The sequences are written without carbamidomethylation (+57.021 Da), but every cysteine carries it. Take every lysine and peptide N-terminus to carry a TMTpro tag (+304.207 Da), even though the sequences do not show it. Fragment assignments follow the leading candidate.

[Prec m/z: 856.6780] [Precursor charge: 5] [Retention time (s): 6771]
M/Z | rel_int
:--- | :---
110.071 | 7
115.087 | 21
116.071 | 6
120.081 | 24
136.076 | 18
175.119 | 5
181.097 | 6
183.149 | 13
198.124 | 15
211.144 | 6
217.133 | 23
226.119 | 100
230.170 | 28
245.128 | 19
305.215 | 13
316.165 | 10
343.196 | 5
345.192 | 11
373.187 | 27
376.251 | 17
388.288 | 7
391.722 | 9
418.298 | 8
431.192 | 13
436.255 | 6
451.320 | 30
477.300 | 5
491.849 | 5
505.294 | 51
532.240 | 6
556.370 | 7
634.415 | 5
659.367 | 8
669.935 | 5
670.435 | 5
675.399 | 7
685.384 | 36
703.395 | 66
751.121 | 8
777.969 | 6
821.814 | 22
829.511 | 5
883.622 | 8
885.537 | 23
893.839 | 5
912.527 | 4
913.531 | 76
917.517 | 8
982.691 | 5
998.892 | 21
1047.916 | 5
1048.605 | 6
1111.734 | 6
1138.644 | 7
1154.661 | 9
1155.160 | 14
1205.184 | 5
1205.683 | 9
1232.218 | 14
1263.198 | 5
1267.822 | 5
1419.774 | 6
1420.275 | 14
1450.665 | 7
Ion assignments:
226.119	int PQ
913.531	b(6)
703.395	b(4)
505.294	b(2)
685.384	b(4)-H2O
451.320	y(1)
373.187	int PQF
120.081	F immonium
217.133	int FP-CO
885.537	a(6)
821.814	y(14)^3+
998.892	y(19)^3+
245.128	int FP
136.076	Y immonium
376.251	b(1)
198.124	int PQ-CO
1232.218	y(14)^2+
431.192	int PFAD
305.215	intact tag
183.149	int PL-CO
316.165	int PFA
883.622	y(2)
917.517	y(17)^3+
751.121	y(12)^3+
1138.644	b(8)
675.399	a(4)
556.370	y(4)^2+
211.144	int PL
436.255	int PLPQ
1111.734	y(4)
532.240	int PFADT
777.969	y(9)^2+
491.849	y(3)^2+
893.839	y(16)^3+
1047.916	y(20)^3+
477.300	a(2)
634.415	y(6)^2+
1267.822	y(6)
670.435	y(7)^2+ iso1
669.935	y(7)^2+
982.691	y(3)
Suggested sequence: AEPTPLPQFPFADTPDTYKSEAGVEVKK [0.99]
Calculated monoisotopic mass: 4278.3570 Da | Mass error: -0.8 ppm | Explained intensity: 79% | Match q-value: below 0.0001 | From protein: Titin (TTN, Q8WZ42) | Residues: 873-900 | Taxon: Homo sapiens | Neutral mass: 4278.354 Da | Order not shown by the fragments: P3-T4, P5-L6, P7-Q8, P10-F11, D13-T14, P15-D16, T17-K19, S20-E21, G23-V24

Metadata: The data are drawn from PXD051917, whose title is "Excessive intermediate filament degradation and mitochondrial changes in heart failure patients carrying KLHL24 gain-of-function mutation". Material from Homo sapiens was analysed. The protease used was trypsin. MS2 spectra: HCD, acquired on Orbitrap Exploris 480.